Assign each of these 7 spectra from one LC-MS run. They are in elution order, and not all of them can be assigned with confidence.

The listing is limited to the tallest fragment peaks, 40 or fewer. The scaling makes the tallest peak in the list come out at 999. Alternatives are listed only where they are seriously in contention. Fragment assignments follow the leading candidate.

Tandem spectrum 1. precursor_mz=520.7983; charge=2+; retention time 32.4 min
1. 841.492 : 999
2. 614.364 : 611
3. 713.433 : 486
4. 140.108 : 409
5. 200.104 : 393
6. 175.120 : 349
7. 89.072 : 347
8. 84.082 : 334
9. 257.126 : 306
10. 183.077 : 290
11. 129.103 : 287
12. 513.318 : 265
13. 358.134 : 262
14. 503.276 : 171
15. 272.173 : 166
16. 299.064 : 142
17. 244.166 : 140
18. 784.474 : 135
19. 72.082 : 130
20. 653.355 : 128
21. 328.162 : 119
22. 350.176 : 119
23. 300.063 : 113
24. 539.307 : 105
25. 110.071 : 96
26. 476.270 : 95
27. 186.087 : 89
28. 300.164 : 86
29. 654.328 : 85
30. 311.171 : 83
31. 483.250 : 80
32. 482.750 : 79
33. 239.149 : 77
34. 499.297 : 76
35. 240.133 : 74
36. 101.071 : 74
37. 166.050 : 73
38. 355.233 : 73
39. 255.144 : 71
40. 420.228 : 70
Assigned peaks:
| m/z | ion |
|---|---|
| 175.120 | y1 |
| 272.173 | y2 |
| 513.318 | y4 |
| 614.364 | y5 |
| 713.433 | y6 |
| 784.474 | y7 |
| 841.492 | y8 |
| 200.104 | b2 |
| 257.126 | b3 |
| 328.162 | b4 |
| 255.144 | y2-NH3 |
| 476.270 | y9-H2O 2+ |
| 183.077 | b2-NH3 |
| 186.087 | int QG |
| 72.082 | Imm-V |
| 101.071 | Imm-Q |
Putative peptide: AQGAVTGK(prop)PR - 90%
Calculated monoisotopic mass: 1039.5774 Da
Precursor error: +4.4 ppm
Intensity explained: 57%

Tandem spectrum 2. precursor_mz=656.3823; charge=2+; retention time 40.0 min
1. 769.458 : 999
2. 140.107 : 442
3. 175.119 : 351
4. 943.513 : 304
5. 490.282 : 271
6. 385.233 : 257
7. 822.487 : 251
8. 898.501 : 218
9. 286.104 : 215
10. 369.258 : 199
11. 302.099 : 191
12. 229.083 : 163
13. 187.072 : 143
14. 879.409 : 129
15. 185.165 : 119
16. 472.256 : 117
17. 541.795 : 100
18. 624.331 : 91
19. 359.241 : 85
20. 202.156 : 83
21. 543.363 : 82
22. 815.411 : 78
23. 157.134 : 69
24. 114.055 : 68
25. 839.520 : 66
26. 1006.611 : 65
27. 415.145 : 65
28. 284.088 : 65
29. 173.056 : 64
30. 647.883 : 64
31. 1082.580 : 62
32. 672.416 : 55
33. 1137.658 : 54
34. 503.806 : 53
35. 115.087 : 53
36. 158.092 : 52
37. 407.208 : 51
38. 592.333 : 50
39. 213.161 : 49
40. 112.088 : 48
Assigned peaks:
| m/z | ion |
|---|---|
| 175.119 | y1 |
| 490.282 | y3 |
| 943.513 | y7 |
| 472.256 | y7 2+ |
| 213.161 | b2 |
| 369.258 | b3 |
| 822.487 | b7 |
| 1006.611 | b8 |
| 503.806 | b8 2+ |
| 1137.658 | b9 |
| 158.092 | y1-NH3 |
| 1082.580 | y8-NH3 |
| 541.795 | y8-NH3 2+ |
| 185.165 | a2 |
| 112.088 | Imm-R-NH3 |
Putative peptide: LVRPK(prop)GDK(prop)MR - 90%
Calculated monoisotopic mass: 1310.7493 Da
Precursor error: +0.6 ppm
Intensity explained: 35%

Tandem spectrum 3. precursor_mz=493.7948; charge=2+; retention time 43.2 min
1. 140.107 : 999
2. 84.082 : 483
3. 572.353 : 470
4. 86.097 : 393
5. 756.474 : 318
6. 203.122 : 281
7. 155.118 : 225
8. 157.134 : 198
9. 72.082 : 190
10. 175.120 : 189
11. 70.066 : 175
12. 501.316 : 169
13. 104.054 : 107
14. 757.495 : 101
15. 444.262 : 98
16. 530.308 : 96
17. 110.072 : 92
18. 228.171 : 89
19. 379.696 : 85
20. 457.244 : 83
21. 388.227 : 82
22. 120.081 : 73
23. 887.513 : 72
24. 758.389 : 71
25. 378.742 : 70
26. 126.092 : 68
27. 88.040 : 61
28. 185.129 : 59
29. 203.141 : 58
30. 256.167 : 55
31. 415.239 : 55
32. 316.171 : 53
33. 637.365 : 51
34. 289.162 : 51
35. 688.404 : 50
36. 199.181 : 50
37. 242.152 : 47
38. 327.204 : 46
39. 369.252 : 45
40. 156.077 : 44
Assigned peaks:
| m/z | ion |
|---|---|
| 175.120 | y1 |
| 289.162 | y2 |
| 388.227 | y3 |
| 501.316 | y4 |
| 572.353 | y5 |
| 756.474 | y6 |
| 378.742 | y6 2+ |
| 887.513 | y7 |
| 444.262 | y7 2+ |
| 415.239 | b3 |
| 203.122 | a2 |
| 157.134 | int AL-CO |
| 185.129 | int AL |
| 228.171 | int K(prop)A-CO |
| 256.167 | int K(prop)A |
| 316.171 | int MK(prop) |
| 327.204 | int LVN |
| 369.252 | int K(prop)AL |
| 72.082 | Imm-V |
| 86.097 | Imm-L/I |
| 104.054 | Imm-M |
Putative peptide: VMK(prop)ALVNR - 90%
Calculated monoisotopic mass: 985.5743 Da
Precursor error: +0.8 ppm
Intensity explained: 51%

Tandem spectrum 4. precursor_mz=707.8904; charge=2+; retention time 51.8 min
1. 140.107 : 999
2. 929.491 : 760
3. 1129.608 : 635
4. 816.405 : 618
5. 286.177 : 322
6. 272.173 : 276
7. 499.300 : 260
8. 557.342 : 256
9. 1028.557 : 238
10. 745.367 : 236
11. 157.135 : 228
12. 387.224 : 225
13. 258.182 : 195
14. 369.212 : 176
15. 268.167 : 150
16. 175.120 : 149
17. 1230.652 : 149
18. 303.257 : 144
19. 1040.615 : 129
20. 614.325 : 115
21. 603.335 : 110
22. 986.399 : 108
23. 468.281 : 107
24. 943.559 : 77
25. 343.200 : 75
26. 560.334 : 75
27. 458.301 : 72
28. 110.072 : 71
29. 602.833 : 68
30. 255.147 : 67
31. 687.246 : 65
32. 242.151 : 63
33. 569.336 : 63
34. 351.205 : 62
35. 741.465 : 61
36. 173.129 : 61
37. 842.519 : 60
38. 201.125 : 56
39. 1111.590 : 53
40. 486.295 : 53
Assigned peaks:
| m/z | ion |
|---|---|
| 175.120 | y1 |
| 272.173 | y2 |
| 499.300 | y4 |
| 614.325 | y5 |
| 745.367 | y6 |
| 816.405 | y7 |
| 929.491 | y8 |
| 1028.557 | y9 |
| 1129.608 | y10 |
| 1230.652 | y11 |
| 286.177 | b2 |
| 387.224 | b3 |
| 486.295 | b4 |
| 255.147 | y2-NH3 |
| 1111.590 | y10-H2O |
| 268.167 | b2-H2O |
| 369.212 | b3-H2O |
| 468.281 | b4-H2O |
| 157.135 | a1 |
| 258.182 | a2 |
| 458.301 | a4 |
| 173.129 | int TV-CO |
| 201.125 | int TV |
Putative peptide: K(prop)TTVLAMDQVPR - 85%; something unlisted - 15%
Calculated monoisotopic mass: 1413.7650 Da
Precursor error: +0.9 ppm
Intensity explained: 68%

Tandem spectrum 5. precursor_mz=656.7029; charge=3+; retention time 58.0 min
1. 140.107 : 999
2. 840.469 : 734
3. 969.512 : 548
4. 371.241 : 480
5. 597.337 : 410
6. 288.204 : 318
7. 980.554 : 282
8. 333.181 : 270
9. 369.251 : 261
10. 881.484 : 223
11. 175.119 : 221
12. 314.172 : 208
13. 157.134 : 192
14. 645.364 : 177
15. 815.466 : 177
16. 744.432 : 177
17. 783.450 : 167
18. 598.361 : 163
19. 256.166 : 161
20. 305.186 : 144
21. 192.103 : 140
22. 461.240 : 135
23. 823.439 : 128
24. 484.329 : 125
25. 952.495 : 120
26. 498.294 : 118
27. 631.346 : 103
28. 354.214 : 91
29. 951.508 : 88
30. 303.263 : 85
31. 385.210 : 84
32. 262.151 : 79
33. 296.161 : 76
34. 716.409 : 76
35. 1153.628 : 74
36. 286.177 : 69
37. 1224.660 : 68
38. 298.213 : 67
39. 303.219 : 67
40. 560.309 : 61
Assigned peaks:
| m/z | ion |
|---|---|
| 175.119 | y1 |
| 371.241 | y3 |
| 484.329 | y4 |
| 598.361 | y5 |
| 783.450 | y7 |
| 840.469 | y8 |
| 969.512 | y9 |
| 1153.628 | y10 |
| 1224.660 | y11 |
| 369.251 | b3 |
| 498.294 | b4 |
| 645.364 | b5 |
| 744.432 | b6 |
| 815.466 | b7 |
| 354.214 | y3-NH3 |
| 823.439 | y8-NH3 |
| 951.508 | y9-H2O |
| 952.495 | y9-NH3 |
| 157.134 | a2 |
| 256.166 | int AK(prop) |
| 286.177 | int K(prop)E-CO |
| 296.161 | int K(prop)E-H2O |
| 298.213 | int LK(prop) |
| 314.172 | int K(prop)E |
| 385.210 | int AK(prop)E |
| 461.240 | int K(prop)EF |
| 560.309 | int K(prop)EFV |
Putative peptide: ALK(prop)EFVAK(prop)EGQGNLPVR - 90%
Calculated monoisotopic mass: 1967.0840 Da
Precursor error: +1.5 ppm
Intensity explained: 61%

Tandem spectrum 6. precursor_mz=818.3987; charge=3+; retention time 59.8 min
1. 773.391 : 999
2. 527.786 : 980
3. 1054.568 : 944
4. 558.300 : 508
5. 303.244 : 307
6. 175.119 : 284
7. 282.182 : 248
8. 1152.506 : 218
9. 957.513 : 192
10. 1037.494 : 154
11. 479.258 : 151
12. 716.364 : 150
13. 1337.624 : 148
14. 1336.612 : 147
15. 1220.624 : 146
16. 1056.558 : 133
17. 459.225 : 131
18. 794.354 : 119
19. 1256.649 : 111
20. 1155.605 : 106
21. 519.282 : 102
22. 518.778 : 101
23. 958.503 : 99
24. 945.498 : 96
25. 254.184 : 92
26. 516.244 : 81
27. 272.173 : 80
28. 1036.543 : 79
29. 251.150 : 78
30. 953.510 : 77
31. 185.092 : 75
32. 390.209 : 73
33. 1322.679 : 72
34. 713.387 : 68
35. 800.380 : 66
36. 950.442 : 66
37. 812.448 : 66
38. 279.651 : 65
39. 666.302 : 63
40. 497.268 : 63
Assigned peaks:
| m/z | ion |
|---|---|
| 175.119 | y1 |
| 390.209 | y4 |
| 558.300 | y6 |
| 279.651 | y6 2+ |
| 716.364 | y8 |
| 773.391 | y9 |
| 957.513 | y10 |
| 479.258 | y10 2+ |
| 1054.568 | y11 |
| 527.786 | y11 2+ |
| 1155.605 | y12 |
| 1256.649 | y13 |
| 1036.543 | y11-H2O |
| 518.778 | y11-H2O 2+ |
| 254.184 | int PK(prop)-CO |
| 282.182 | int PK(prop) |
| 459.225 | int PVFD |
| 519.282 | y11-H2O 2+ 13C |
Putative peptide: GMYDGPVFDLTTTPK(prop)GGTPAGSAR selected as M+1 - 40%; something unlisted - 60%

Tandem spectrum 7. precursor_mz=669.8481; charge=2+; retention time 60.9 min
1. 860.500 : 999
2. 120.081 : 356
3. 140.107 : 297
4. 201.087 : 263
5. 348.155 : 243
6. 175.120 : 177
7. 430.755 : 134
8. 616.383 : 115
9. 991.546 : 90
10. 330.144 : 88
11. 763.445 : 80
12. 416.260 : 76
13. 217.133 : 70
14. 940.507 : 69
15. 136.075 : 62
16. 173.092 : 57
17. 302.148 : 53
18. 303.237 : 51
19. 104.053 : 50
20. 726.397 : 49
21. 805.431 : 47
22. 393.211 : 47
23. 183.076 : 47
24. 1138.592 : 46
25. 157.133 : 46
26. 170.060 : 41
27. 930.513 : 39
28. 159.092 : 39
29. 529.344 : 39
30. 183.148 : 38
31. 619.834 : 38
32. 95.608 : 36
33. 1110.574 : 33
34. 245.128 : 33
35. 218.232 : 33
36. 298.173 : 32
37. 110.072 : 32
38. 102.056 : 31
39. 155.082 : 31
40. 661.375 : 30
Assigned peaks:
| m/z | ion |
|---|---|
| 175.120 | y1 |
| 416.260 | y3 |
| 529.344 | y4 |
| 616.383 | y5 |
| 763.445 | y6 |
| 860.500 | y7 |
| 430.755 | y7 2+ |
| 991.546 | y8 |
| 1138.592 | y9 |
| 201.087 | b2 |
| 348.155 | b3 |
| 183.076 | b2-H2O |
| 330.144 | b3-H2O |
| 102.056 | a1 |
| 173.092 | a2 |
| 217.133 | int PF-CO |
| 245.128 | int PF |
| 104.053 | Imm-M |
| 120.081 | Imm-F |
Putative peptide: EAFMPFSIGK(prop)R - 90%
Calculated monoisotopic mass: 1337.6802 Da
Precursor error: +1.1 ppm
Intensity explained: 72%

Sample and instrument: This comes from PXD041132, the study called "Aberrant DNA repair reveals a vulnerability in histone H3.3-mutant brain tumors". Source species: Homo sapiens. The sample: strain: U2OS; material: cells (histone gel bands from total extract). Peptides were generated by digestion with trypsin. These are HCD spectra acquired on Q Exactive HF.